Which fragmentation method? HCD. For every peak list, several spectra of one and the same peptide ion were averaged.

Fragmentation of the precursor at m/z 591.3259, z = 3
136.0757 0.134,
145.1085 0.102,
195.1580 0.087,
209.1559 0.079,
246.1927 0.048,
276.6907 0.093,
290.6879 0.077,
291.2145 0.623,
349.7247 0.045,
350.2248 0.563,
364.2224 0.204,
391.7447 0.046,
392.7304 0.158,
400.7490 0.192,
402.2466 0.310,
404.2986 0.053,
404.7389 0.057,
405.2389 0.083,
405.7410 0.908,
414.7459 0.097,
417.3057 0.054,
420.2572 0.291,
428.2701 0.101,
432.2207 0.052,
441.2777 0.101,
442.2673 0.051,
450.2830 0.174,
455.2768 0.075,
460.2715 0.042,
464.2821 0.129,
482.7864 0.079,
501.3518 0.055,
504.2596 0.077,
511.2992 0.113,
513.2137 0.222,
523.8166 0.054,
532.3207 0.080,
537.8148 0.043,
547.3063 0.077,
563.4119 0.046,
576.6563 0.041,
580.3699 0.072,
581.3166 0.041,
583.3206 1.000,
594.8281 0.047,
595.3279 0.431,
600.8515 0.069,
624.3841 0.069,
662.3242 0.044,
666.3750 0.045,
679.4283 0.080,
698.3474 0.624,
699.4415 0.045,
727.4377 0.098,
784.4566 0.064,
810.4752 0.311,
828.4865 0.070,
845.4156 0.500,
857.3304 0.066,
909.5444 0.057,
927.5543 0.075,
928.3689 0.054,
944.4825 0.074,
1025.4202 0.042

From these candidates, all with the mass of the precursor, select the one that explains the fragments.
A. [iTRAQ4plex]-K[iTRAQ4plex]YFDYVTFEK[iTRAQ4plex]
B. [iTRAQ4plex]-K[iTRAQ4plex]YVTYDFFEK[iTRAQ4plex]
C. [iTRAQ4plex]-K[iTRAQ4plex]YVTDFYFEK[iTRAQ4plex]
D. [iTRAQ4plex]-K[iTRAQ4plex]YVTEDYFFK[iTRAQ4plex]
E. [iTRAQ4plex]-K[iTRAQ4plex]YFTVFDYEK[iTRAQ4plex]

The answer is [iTRAQ4plex]-K[iTRAQ4plex]YFTVFDYEK[iTRAQ4plex], option E. Match counts for b and y ions: 8 for A, 7 for B, 7 for C, 9 for D and 18 for E.

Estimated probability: 99%
Ion assignments:
  136.08 Imm-Y
  145.11 whole tag
  209.16 b1^2+
  290.69 b2^2+
  291.21 y1
  364.22 b3^2+
  402.25 y2-H2O
  405.74 b4-H2O^2+
  414.75 b4^2+
  417.31 b1
  420.26 y2
  455.28 b5-H2O^2+
  464.28 b5^2+
  537.81 b6^2+
  580.37 b2
  583.32 y3
  595.33 b7^2+
  698.35 y4
  699.44 a3
  727.44 b3
  810.48 b4-H2O
  828.49 b4
  845.42 y5
  909.54 b5-H2O
  927.55 b5
  944.48 y6